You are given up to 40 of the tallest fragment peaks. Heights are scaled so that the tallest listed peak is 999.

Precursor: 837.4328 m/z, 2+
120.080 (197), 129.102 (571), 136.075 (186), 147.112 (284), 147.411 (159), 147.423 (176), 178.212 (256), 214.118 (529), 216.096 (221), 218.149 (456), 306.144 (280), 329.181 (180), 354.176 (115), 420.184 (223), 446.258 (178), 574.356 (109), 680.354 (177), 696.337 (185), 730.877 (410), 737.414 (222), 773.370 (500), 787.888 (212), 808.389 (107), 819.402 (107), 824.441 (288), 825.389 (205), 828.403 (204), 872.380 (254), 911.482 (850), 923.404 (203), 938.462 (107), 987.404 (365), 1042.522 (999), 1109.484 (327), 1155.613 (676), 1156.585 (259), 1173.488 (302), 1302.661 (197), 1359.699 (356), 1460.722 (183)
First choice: VNTGFLMSSYKVEAK [99%]
Theoretical neutral mass: 1672.8494 Da
Error: +1.0 ppm
Explained intensity: 69%
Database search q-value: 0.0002
Peak labels:
120.080 197 imm(F)
129.102 571 y1-H2O+
136.075 186 imm(Y)
147.112 284 y1+
147.411 159 unassigned
147.423 176 unassigned
178.212 256 unassigned
214.118 529 b2+
216.096 221 int. NT
218.149 456 y2+
306.144 280 int. TGF
329.181 180 y3-H2O+
354.176 115 b4-H2O+
420.184 223 int. NTGF
446.258 178 y4+
574.356 109 y5+
680.354 177 y12++
696.337 185 unassigned
730.877 410 y13++
737.414 222 y6+
773.370 500 unassigned
787.888 212 y14++
808.389 107 unassigned
819.402 107 unassigned
824.441 288 y7+
825.389 205 unassigned
828.403 204 unassigned
872.380 254 unassigned
911.482 850 y8+
923.404 203 unassigned
938.462 107 unassigned
987.404 365 unassigned
1042.522 999 y9+
1109.484 327 unassigned
1155.613 676 y10+
1156.585 259 unassigned
1173.488 302 unassigned
1302.661 197 y11+
1359.699 356 y12+
1460.722 183 y13+

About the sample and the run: Synthetic tryptic peptides representing human proteins were made in pools of about 1,000 peptides and measured by LC-MS/MS. Runs differ by peptide pool and by fragmentation method (HCD, CID, ETD, EThCD), to build a spectral library for deep-learning spectrum prediction. Sample details: run type: standard; material: synthetic tryptic peptide pool. Measured on Orbitrap Fusion ETD (HCD). These are synthetic peptides, not a digest.